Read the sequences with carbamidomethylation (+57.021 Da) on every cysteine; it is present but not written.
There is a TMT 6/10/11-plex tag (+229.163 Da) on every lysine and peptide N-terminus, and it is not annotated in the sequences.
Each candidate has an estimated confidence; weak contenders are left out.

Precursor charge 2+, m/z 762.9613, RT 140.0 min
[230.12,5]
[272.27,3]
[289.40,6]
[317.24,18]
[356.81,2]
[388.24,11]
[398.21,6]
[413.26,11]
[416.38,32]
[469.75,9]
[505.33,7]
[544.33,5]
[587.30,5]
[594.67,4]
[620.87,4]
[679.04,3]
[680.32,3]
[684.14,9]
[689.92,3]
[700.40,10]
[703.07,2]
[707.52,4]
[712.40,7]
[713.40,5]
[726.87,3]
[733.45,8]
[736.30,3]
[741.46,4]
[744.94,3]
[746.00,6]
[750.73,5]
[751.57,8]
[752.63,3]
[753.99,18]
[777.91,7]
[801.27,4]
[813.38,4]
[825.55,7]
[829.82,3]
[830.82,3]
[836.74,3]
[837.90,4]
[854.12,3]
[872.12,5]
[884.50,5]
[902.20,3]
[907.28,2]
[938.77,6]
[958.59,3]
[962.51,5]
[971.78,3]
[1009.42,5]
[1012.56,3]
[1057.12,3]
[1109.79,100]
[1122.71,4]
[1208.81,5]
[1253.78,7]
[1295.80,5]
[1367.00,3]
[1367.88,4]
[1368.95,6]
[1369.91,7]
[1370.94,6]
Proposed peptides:
1. SVPQAIIALMPR, very high
Chemical formula: C66[13C]4H122N17[15N]O17S | Calculated mass: 1523.9061 Da | Precursor mass error: +1.3 ppm | Cleavages seen: 9 of 11 | Species: Paratrimastix pyriformis | Precursor neutral mass: 1523.908 Da | Termini: one end was not made by the enzyme
Annotation: 272.27 -> y2, 317.24 -> b1, 388.24 -> a2, 398.21 -> b2-H2O, 416.38 -> b2, 587.30 -> y5, 700.40 -> y6, 712.40 -> b5, 753.99 -> precursor-H2O++, 825.55 -> b6, 884.50 -> y8, 938.77 -> b7, 1012.56 -> y9, 1109.79 -> y10, 1122.71 -> b9, 1208.81 -> y11, 1253.78 -> b10

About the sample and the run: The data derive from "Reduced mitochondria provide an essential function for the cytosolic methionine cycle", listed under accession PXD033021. The sample material stems from Paratrimastix pyriformis. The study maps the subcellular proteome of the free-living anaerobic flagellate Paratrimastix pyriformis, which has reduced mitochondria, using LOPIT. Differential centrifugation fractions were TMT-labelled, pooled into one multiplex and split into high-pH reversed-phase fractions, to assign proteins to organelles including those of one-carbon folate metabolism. The sample: material: cells; tmt channels: differential centrifugation subcellular fractions (LOPIT). Proteins were subjected to digestion with trypsin. Spectra from Orbitrap Fusion, fragmentation method CID. Low-resolution MS/MS; allow 0.5 m/z on fragment masses.